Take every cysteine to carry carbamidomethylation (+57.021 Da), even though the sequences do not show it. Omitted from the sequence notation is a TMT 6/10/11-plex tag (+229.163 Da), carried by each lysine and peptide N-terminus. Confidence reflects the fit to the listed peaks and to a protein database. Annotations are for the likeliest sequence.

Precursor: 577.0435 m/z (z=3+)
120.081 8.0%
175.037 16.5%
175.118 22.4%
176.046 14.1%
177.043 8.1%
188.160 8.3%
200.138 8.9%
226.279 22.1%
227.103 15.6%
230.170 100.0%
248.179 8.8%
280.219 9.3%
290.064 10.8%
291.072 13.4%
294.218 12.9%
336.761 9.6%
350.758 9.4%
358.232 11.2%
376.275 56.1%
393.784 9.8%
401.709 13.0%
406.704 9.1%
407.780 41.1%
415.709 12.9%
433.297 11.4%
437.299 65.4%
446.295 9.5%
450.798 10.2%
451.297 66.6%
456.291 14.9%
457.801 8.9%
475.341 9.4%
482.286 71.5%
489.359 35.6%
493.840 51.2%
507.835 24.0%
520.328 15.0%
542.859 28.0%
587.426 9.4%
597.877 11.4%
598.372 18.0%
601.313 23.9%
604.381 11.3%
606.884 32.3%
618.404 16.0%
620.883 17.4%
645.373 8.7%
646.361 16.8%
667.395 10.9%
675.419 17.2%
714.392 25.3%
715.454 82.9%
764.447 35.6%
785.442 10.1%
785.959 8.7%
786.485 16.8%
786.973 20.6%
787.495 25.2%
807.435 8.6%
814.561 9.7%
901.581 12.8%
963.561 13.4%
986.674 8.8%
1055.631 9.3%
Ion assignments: 376.275 -> y1 +K, 489.359 -> y2 +I, 618.404 -> y3 +E, 715.454 -> y4 +P, 358.232 -> y4^2, 587.426 -> b1 +K, 294.218 -> b1^2, 350.758 -> b2^2 +I, 814.561 -> b3 +N, 407.780 -> b3^2, 901.581 -> b4 +S, 451.297 -> b4^2, 507.835 -> b5^2 +L, 620.883 -> b7^2 +PE, 230.170 -> whole tag
Ranked matches:
1. KINSLPEIK: 99%
Chemical formula: C71[13C]12H144N15[15N]3O20
Calculated mass: 1728.1118 Da
Precursor error: -1.8 ppm
Backbone bonds with an ion: 8 of 8
Protein match: E3 ubiquitin-protein ligase RNF139 (RNF139, Q8WU17)
Protein positions: 528-536
Taxon: Homo sapiens
Neutral mass: 1728.109 Da

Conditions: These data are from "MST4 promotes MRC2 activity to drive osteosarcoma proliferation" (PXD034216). The sample was obtained from Homo sapiens. The sample: strain: SaOS-2; material: osteosarcoma cells; tmt mix: MST4 overexpression and empty vector control, three replicates each. Digestion of the proteins employed trypsin. The mass spectrometer used was Orbitrap Fusion, with HCD as the fragmentation method.